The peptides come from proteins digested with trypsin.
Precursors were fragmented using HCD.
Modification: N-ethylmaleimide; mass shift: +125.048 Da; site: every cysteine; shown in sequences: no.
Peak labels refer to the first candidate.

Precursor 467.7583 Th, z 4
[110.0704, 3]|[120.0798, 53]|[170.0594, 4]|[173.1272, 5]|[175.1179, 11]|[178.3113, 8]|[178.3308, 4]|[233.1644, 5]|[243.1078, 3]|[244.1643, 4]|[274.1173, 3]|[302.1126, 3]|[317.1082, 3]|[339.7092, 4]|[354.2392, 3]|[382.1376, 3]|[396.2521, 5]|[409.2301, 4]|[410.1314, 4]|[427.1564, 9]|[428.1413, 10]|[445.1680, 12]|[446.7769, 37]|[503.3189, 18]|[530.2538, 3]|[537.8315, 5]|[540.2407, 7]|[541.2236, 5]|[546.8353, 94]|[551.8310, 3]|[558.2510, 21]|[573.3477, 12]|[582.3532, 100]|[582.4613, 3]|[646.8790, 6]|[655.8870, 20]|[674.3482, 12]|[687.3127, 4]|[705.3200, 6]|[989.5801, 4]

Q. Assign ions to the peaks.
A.
| m/z | ion |
|---|---|
| 175.1179 | y1 +R |
| 409.2301 | y3 +PH |
| 339.7092 | y5 2+ +LR |
| 396.2521 | y6 2+ +L |
| 446.7769 | y7 2+ +T |
| 503.3189 | y8 2+ +L |
| 546.8353 | y9 2+ +S |
| 582.3532 | y10 2+ +A |
| 655.8870 | y11 2+ +F |
| 243.1078 | b2 +QN |
| 445.1680 | b4 +SD |
| 558.2510 | b5 +I |
| 705.3200 | b6 +F |
| 537.8315 | y9-H2O 2+ |
| 573.3477 | y10-H2O 2+ |
| 646.8790 | y11-H2O 2+ |
| 427.1564 | b4-H2O |
| 428.1413 | b4-NH3 |
| 540.2407 | b5-H2O |
| 541.2236 | b5-NH3 |
| 687.3127 | b6-H2O |
| 530.2538 | a5 |
| 317.1082 | int. NSD |
| 110.0704 | Imm-H |
| 120.0798 | Imm-F |

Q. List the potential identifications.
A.
1. QNSDIFASLTLLRPHR - 0.99

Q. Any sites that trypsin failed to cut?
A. No, none.

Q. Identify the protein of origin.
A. AarF domain-containing kinase (Rt10032_c02g1169, A0A511K9Y4, Rhodotorula toruloides), residues 715 to 730; number of other genes with the same peptide: 2.

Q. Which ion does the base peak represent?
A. m/z 582.3532 represents y10 2+, namely the last 10 residues (ASLTLLRPHR), charge 2+.